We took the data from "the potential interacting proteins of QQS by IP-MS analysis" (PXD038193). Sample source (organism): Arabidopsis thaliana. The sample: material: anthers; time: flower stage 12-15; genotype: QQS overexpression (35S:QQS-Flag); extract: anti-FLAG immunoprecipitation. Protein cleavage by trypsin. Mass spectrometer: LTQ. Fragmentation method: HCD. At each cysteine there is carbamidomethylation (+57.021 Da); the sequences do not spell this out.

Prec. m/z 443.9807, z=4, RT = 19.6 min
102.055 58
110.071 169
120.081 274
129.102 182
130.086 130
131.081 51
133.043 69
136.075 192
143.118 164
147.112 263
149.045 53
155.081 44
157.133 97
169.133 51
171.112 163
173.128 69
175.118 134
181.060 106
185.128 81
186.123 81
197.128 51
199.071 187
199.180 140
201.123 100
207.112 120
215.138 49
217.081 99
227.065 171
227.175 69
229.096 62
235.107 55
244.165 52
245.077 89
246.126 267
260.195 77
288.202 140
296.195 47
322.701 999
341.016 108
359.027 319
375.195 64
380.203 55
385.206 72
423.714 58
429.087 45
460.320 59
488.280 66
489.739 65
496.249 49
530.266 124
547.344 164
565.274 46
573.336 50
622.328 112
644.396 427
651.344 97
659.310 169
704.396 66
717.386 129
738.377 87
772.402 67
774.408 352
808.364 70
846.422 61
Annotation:
147.11  y1 +K
808.36  y7
489.74  y9^2 +GL
496.25  b5
129.10  y1-18
130.09  y1-17
565.27  b6-18
131.08  a2
244.17  a3
102.06  immonium E
110.07  immonium H
Proposed peptides:
* SALHSSVLGLSDSDKEK: moderate, 70%
Neutral mass: 1771.894 Da